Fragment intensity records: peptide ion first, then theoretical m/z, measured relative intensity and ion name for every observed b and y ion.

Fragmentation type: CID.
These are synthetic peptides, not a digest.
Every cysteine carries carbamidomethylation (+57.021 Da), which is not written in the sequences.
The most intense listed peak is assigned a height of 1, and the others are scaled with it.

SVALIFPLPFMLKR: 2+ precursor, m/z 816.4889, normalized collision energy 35
258.145 (0.07) b3
371.229 (0.12) b4
484.313 (0.08) b5
501.302 (0.04) y8++
547.338 (0.01) y4
574.836 (0.11) y9++
631.381 (0.10) b6
687.920 (0.08) y11++
694.407 (0.01) y5
723.439 (0.13) y12++
728.434 (0.01) b7
772.973 (0.03) y13++
791.460 (0.11) y6
904.544 (0.04) y7
1001.596 (1.00) y8
1148.665 (0.78) y9
1261.749 (0.14) y10
1374.833 (0.01) y11
1457.859 (0.01) b13

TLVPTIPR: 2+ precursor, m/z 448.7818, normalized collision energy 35
215.139 (0.34) b2
272.172 (0.01) y2
292.182 (0.12) y5++
314.207 (0.43) b3
341.716 (0.21) y6++
583.356 (1.00) y5
682.425 (0.21) y6

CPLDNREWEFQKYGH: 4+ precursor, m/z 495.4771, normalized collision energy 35
156.077 (0.10) y1
211.443 (0.02) y5+++
213.098 (0.12) y2
252.632 (0.03) y4++
258.091 (0.03) b2
316.661 (0.03) y5++
365.507 (0.01) y8+++
371.175 (0.08) b3
376.162 (0.19) y3
378.677 (0.02) b6++
390.195 (0.27) y6++
408.521 (0.02) y9+++
443.198 (0.03) b7++
454.717 (0.02) y7++
460.555 (0.06) y10+++
486.202 (0.88) b4
498.569 (0.28) y11+++
504.257 (0.21) y4
535.249 (0.01) b12+++
536.237 (0.02) b8++
536.911 (0.73) y12+++
547.756 (0.05) y8++
574.606 (1.00) y13+++
600.245 (0.13) b5
606.957 (0.36) y14+++
608.611 (0.12) b14+++
612.278 (0.06) y9++
632.315 (0.14) y5
674.293 (0.08) b10++
690.328 (0.02) y10++
738.322 (0.04) b11++
747.350 (0.03) y11++
779.383 (0.13) y6
804.863 (0.05) y12++
861.405 (0.02) y13++
908.426 (0.02) y7

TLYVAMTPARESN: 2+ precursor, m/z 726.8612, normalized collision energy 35
378.202 (0.12) b3
477.271 (0.10) b4
548.308 (0.20) b5
619.795 (0.20) y11++
660.834 (0.06) b12++
676.337 (0.06) y12++
679.348 (0.46) b6
774.374 (1.00) y7
905.415 (0.42) y8
976.452 (0.36) y9
1075.520 (0.10) y10
1238.583 (0.06) y11

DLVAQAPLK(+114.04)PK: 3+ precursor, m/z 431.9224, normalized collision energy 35
229.118 (0.16) b2
244.166 (0.03) y2
300.197 (0.01) y4++
328.187 (0.06) b3
348.724 (0.09) y5++
384.242 (0.08) y6++
399.224 (0.01) b4
448.272 (0.03) y7++
483.790 (0.27) y8++
486.303 (0.01) y3
525.801 (0.03) b9++
527.282 (0.02) b5
533.324 (1.00) y9++
589.866 (0.02) y10++
598.320 (0.02) b6
599.388 (0.01) y4
696.440 (0.06) y5
767.477 (0.02) y6

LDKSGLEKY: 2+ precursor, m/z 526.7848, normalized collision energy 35
182.081 (0.65) y1
222.626 (0.12) b4++
229.118 (0.29) b2
251.137 (0.18) b5++
310.176 (0.21) y2
412.729 (0.59) y7++
436.248 (0.82) b8++
439.219 (0.06) y3
444.245 (0.26) b4
470.243 (0.18) y8++
609.324 (0.06) y5
743.393 (0.26) b7
824.451 (0.76) y7
871.488 (1.00) b8

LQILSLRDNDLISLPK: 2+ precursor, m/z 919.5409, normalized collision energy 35
355.234 (0.04) b3
357.250 (0.04) y3
444.282 (0.12) y4
468.318 (0.01) b4
555.350 (0.02) b5
557.366 (0.03) y5
584.820 (0.07) b10++
585.828 (0.03) y10++
641.362 (0.08) b11++
668.434 (0.02) b6
670.450 (0.28) y6
685.886 (0.01) y12++
741.420 (0.06) b13++
742.428 (0.03) y13++
785.477 (0.01) y7
798.970 (0.06) y14++
824.535 (0.05) b7
862.999 (0.02) y15++
899.520 (0.08) y8
939.562 (0.12) b8
1014.547 (0.05) y9
1053.605 (0.03) b9
1168.632 (0.56) b10
1170.648 (0.04) y10
1281.716 (0.16) b11
1283.732 (0.02) y11
1370.764 (0.04) y12
1394.800 (0.31) b12
1481.832 (0.13) b13
1483.848 (0.02) y13
1594.916 (1.00) b14
1596.932 (0.04) y14

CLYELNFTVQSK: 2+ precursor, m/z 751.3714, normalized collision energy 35
234.145 (0.11) y2
274.122 (0.29) b2
362.203 (0.21) y3
437.185 (0.36) b3
461.272 (0.29) y4
562.320 (0.50) y5
566.228 (0.32) b4
614.814 (0.11) y10++
671.356 (0.07) y11++
679.312 (0.36) b5
709.388 (0.50) y6
793.355 (0.11) b6
823.431 (0.71) y7
936.515 (0.61) y8
940.423 (0.21) b7
1041.471 (0.14) b8
1065.557 (0.61) y9
1140.539 (0.11) b9
1228.621 (1.00) y10
1268.598 (0.11) b10
1355.630 (0.07) b11

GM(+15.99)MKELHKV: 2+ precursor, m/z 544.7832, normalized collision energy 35
205.064 (0.02) b2
246.181 (0.11) y2
336.105 (0.02) b3
383.240 (0.06) y3
422.196 (0.03) b7++
442.755 (0.01) y7++
464.200 (0.02) b4
486.244 (1.00) b8++
496.324 (0.05) y4
516.272 (0.01) y8++
593.242 (0.05) b5
625.367 (0.05) y5
706.326 (0.06) b6
753.462 (0.05) y6
843.385 (0.18) b7
884.502 (0.03) y7

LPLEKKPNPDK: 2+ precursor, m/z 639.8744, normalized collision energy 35
211.144 (0.05) b2
262.140 (0.02) y2
324.228 (0.04) b3
359.193 (0.13) y3
413.743 (0.02) y7++
453.271 (0.16) b4
460.782 (0.02) b8++
473.235 (0.02) y4
478.264 (0.02) y8++
509.308 (0.02) b9++
534.806 (0.21) y9++
566.822 (0.88) b10++
570.288 (0.26) y5
581.366 (0.17) b5
583.332 (1.00) y10++
698.383 (0.24) y6
709.461 (0.13) b6
826.478 (0.22) y7
920.556 (0.14) b8
955.521 (0.22) y8
1017.609 (0.02) b9
1068.605 (0.16) y9
1132.636 (0.09) b10
1165.658 (0.02) y10

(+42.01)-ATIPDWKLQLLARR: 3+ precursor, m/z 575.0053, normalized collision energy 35
215.103 (0.08) b2
328.187 (0.05) b3
499.335 (0.01) y8++
592.375 (0.08) y9++
649.888 (0.03) y10++
698.415 (1.00) y11++
754.957 (0.21) y12++
756.484 (0.03) y6
774.948 (0.02) b13++
805.480 (0.23) y13++

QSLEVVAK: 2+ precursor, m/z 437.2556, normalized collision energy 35
147.113 (0.10) y1
216.098 (0.05) b2
218.150 (0.44) y2
317.218 (0.97) y3
329.710 (0.20) y6++
373.226 (0.02) y7++
416.287 (1.00) y4
458.225 (0.01) b4
545.329 (0.35) y5
656.361 (0.02) b6
658.413 (0.19) y6
727.398 (0.03) b7
745.445 (0.04) y7

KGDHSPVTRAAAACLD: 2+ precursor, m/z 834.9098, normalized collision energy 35
301.151 (0.08) b3
407.159 (0.04) y3
424.208 (0.02) y8++
438.210 (0.09) b4
478.197 (0.01) y4
489.759 (0.04) b9++
525.242 (0.17) b5
549.234 (0.04) y5
572.793 (0.03) y11++
596.315 (0.16) b12++
620.271 (0.03) y6
631.834 (0.27) b13++
684.838 (0.22) y13++
711.849 (0.28) b14++
742.352 (0.10) y14++
768.391 (0.88) b15++
770.862 (1.00) y15++
822.410 (0.02) b8
847.409 (0.03) y8
948.457 (0.06) y9
978.512 (0.05) b9
1047.525 (0.04) y10
1049.549 (0.07) b10
1120.586 (0.13) b11
1144.578 (0.65) y11
1191.623 (0.10) b12
1231.610 (0.23) y12
1262.660 (0.09) b13
1368.669 (0.33) y13
1540.717 (0.03) y15